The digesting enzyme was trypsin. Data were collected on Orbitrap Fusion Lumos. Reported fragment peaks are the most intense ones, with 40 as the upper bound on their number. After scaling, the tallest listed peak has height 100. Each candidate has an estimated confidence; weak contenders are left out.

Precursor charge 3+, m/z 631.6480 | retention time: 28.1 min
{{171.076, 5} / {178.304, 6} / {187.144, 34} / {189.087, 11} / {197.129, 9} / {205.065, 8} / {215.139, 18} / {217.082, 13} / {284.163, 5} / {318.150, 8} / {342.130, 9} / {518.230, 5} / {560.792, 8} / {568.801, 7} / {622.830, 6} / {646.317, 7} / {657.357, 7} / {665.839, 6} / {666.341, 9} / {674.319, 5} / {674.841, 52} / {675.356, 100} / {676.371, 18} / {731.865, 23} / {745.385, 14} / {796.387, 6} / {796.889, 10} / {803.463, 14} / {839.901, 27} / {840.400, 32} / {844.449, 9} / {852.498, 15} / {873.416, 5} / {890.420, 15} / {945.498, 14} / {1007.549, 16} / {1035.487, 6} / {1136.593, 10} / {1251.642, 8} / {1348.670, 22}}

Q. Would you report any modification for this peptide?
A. No.

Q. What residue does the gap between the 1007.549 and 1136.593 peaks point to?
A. They sit 129.044 apart, and that matches glutamate (E) (residue mass 129.043).

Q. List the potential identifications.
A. {"ITSENPDEGFKPSSGTVK": 0.99}

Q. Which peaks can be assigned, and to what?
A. {"int. TS-H2O": 171.076, "a2": 187.144, "int. TS": 189.087, "b2-H2O": 197.129, "b2": 215.139, "int. SE": 217.082, "b3-H2O": 284.163, "int. PDE": 342.130, "y11^2+": 568.801, "y7-H2O": 657.357, "y13-H2O^2+": 665.839, "y13-H2O^2+ 13C": 666.341, "int. PDEGFK": 674.319, "y13^2+": 674.841, "y7": 675.356, "y14^2+": 731.865, "y15^2+": 796.387, "y15^2+ 13C": 796.889, "y8": 803.463, "y16^2+": 839.901, "y16^2+ 13C": 840.400, "y17^2+": 890.420, "y10": 1007.549, "y11": 1136.593, "y12": 1251.642, "y13": 1348.670}